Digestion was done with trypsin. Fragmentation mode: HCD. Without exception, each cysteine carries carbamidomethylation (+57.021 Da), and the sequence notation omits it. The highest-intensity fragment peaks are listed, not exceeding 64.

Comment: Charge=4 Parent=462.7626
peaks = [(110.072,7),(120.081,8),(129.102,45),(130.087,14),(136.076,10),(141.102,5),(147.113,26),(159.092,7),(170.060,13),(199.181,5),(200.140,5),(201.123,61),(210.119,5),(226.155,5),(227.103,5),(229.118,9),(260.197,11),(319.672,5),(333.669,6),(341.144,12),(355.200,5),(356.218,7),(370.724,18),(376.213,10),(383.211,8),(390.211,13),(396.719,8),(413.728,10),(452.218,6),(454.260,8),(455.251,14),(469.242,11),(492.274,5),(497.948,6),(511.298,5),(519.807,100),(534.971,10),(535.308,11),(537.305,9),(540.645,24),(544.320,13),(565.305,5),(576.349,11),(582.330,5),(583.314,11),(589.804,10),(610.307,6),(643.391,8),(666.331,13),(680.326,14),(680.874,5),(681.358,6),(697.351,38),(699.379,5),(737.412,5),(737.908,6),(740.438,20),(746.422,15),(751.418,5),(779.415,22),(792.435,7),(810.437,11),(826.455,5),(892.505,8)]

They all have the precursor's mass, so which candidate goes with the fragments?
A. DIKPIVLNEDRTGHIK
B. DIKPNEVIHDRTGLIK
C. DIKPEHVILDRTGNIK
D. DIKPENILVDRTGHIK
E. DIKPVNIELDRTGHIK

D

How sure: 99%
Fragment assignments: [(110.072, "immonium H"), (129.102, "y1-H2O"), (130.087, "y1-NH3"), (147.113, "y1"), (201.123, "a2"), (226.155, "int(KP)"), (227.103, "int(PE)"), (229.118, "b2"), (260.197, "y2"), (341.144, "int(PEN)"), (355.200, "int(KPE)"), (356.218, "y6^2+"), (396.719, "b7-H2O^2+"), (413.728, "y7^2+"), (454.260, "b4"), (469.242, "int(KPEN)"), (497.948, "y13^3+"), (511.298, "y9-NH3^2+"), (519.807, "y9^2+"), (540.645, "y14^3+"), (565.305, "b5-H2O"), (576.349, "y10^2+"), (583.314, "b5"), (680.326, "b6-NH3"), (697.351, "b6"), (737.412, "y13-H2O^2+"), (737.908, "y13-NH3^2+"), (746.422, "y13^2+"), (792.435, "b7-H2O"), (810.437, "b7"), (826.455, "y7")]